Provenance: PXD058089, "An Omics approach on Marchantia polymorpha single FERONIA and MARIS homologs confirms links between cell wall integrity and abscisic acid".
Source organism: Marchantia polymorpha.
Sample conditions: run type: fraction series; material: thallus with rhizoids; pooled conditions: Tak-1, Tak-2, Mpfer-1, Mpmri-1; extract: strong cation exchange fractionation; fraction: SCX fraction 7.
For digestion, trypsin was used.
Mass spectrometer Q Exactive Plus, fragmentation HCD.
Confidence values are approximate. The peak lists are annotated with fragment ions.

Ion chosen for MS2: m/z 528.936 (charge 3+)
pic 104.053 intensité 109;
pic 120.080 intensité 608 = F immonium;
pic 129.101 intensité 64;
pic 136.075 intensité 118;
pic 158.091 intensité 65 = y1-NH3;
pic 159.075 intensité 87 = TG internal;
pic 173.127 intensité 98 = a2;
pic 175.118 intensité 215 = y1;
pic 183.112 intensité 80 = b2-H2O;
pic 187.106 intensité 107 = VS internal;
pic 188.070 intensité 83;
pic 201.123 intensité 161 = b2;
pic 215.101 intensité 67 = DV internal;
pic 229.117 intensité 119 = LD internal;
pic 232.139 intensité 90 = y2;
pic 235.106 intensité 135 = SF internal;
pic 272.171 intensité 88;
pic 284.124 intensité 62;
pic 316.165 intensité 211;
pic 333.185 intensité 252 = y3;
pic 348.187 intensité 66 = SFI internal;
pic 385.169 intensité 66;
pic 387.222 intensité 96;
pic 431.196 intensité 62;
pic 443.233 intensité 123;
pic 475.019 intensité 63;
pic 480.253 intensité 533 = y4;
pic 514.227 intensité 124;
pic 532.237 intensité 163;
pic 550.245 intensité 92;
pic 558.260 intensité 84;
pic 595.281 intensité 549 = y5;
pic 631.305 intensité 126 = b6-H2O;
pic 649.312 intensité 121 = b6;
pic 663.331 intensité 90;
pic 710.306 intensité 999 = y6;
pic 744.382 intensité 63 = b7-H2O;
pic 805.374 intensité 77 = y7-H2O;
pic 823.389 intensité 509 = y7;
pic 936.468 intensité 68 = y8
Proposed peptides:
1. VTDVSFILDDFTGR (0.99)
PTMs: none | Chemical formula: C71H109N17O24 | Matched intensity: 75% | Cleavages seen: 9 of 13 | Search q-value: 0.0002